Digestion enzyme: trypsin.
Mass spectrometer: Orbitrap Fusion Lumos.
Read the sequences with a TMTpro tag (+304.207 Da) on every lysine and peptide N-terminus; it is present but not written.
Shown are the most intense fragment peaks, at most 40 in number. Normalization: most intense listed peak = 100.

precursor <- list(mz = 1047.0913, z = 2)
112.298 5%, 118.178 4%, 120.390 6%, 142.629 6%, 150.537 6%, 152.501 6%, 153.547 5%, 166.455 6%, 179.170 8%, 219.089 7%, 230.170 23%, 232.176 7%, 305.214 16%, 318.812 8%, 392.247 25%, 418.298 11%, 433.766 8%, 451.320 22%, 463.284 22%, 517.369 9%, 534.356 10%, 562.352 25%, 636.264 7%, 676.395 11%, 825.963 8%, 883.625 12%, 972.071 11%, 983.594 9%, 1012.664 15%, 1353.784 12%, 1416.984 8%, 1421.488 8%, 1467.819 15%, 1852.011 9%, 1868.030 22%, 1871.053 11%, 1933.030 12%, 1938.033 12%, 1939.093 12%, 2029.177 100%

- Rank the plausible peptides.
  #1 SAVNM[Oxidation]EEEKK [0.99]

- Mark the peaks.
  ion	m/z
intact tag	305.21
b1	392.25
y1	451.32
b2	463.28
a3	534.36
b3	562.35
b4	676.40
y2	883.63
y3	1012.66
y6-CH4SO	1353.78